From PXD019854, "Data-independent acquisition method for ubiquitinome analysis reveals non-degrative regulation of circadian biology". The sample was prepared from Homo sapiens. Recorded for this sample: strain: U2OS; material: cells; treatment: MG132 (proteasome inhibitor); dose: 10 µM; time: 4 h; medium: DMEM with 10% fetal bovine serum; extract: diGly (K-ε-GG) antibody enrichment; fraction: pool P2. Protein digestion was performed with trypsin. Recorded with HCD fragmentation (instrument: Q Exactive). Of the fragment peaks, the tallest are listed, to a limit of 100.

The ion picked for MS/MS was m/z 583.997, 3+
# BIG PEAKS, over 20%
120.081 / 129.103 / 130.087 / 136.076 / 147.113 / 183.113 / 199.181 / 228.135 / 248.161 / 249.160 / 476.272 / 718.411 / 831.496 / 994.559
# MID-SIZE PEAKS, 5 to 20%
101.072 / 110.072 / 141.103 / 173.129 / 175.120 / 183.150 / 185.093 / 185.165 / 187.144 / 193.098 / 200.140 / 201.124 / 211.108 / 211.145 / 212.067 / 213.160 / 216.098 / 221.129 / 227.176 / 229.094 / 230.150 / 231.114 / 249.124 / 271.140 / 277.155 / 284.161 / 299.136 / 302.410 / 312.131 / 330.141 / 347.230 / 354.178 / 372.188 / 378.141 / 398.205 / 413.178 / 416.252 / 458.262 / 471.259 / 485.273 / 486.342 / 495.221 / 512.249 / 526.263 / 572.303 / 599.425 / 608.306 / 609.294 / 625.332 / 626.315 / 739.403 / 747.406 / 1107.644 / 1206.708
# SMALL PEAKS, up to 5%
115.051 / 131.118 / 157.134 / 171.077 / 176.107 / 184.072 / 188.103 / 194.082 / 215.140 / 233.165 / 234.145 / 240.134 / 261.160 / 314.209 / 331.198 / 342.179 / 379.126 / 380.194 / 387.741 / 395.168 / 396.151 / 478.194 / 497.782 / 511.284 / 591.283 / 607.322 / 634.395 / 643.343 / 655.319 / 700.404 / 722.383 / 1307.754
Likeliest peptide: LNNTTVLYLK[GG]EVTK (0.99)
Mods: a diglycine remnant of ubiquitin on K10; Calculated monoisotopic mass: 1748.9672 Da; Explained intensity: 65%; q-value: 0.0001; Measured neutral mass: 1748.969 Da
Marked peaks:
| m/z | ion |
|---|---|
| 129.103 | y1-H2O+ |
| 130.087 | y1-NH3+ |
| 136.076 | Imm-Y |
| 147.113 | y1+ |
| 173.129 | int. TV-CO |
| 183.113 | int. TV-H2O |
| 185.165 | int. VL-CO |
| 188.103 | int. NT-CO |
| 200.140 | a2+ |
| 201.124 | int. TV |
| 211.108 | b2-NH3+ |
| 213.160 | int. VL |
| 216.098 | int. NT |
| 228.135 | b2+ |
| 229.094 | int. NN |
| 230.150 | y2-H2O+ |
| 248.161 | y2+ |
| 249.160 | int. LY-CO |
| 277.155 | int. LY |
| 312.131 | int. NNT-H2O |
| 314.209 | int. TVL |
| 330.141 | int. NNT |
| 342.179 | b3+ |
| 347.230 | y3+ |
| 354.178 | int. K[GG]E-H2O |
| 372.188 | int. K[GG]E |
| 416.252 | y6++ |
| 458.262 | y4-H2O+ |
| 471.259 | int. K[GG]EV |
| 476.272 | y4+ |
| 485.273 | int. LK[GG]E |
| 497.782 | y7++ |
| 526.263 | b5-H2O+ |
| 572.303 | int. K[GG]EVT |
| 625.332 | b6-H2O+ |
| 626.315 | b6-NH3+ |
| 643.343 | b6+ |
| 700.404 | y5-H2O+ |
| 718.411 | y5+ |
| 739.403 | b7-NH3+ |
| 831.496 | y6+ |
| 994.559 | y7+ |
| 1107.644 | y8+ |
| 1206.708 | y9+ |
| 1307.754 | y10+ |